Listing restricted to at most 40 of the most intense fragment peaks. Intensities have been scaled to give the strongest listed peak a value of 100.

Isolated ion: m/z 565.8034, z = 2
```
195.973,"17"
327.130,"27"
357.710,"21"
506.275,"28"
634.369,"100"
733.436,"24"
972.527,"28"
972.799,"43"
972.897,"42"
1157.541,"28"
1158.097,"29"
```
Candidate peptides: {"[Gln->pyro-Glu]-QSQAVKLSMR": "90%"}
Theoretical neutral mass: 1129.5914 Da
Bonds covered: 4 of 9
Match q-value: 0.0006
Source protein: Clathrin heavy chain (SS50377_14164, V6LQ88)
Residues the ladder does not order: Q1-Q3, L7-R10
Peak assignments: y4 (506.275); y5 +K (634.369); y6 +V (733.436); b3 +[Gln->pyro-Glu]-QSQ (327.130)

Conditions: The sample under study is from Spironucleus salmonicida. Sample conditions: extract: native anti-HA co-immunoprecipitation eluate. The digesting enzyme was trypsin. Instrument for these spectra: Orbitrap Fusion Lumos.